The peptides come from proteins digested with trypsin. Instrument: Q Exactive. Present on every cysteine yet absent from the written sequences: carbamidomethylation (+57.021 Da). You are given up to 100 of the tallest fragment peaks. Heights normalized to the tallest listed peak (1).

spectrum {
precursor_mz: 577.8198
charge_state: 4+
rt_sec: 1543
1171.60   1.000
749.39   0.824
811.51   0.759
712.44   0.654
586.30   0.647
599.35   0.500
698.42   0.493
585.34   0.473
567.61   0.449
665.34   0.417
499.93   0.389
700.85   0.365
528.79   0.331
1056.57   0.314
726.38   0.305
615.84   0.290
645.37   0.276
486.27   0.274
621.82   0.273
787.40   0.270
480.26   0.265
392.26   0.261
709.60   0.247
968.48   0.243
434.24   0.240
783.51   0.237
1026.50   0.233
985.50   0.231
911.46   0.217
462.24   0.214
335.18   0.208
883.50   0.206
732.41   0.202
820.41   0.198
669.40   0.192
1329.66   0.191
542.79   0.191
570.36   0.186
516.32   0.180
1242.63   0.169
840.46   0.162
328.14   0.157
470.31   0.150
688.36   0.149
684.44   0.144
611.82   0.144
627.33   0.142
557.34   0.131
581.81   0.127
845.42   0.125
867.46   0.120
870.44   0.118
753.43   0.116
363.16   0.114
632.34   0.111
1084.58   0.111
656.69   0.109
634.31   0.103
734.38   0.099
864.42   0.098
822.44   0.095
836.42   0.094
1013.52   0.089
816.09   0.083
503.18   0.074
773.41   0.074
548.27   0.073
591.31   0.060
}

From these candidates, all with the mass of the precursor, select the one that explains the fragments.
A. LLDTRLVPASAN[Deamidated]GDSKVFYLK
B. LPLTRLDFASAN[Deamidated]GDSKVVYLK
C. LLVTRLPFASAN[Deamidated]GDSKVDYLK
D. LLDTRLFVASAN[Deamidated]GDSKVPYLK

Best fit: A
Matched b and y ions: 16 for A, 1 for B, 1 for C and 3 for D.

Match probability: 0.99
Assigned peaks: {"TRLV internal": 470.31, "LDTR internal": 486.27, "y14+++": 499.93, "y9++": 528.79, "y10++": 586.30, "b5": 599.35, "y11++": 621.82, "y12++": 665.34, "y5": 669.40, "a6": 684.44, "y13++": 700.85, "b6": 712.44, "y20+++": 732.41, "y14++": 749.39, "a7": 783.51, "b7": 811.51, "y9": 1056.57, "y10": 1171.60, "y11": 1242.63, "y12": 1329.66}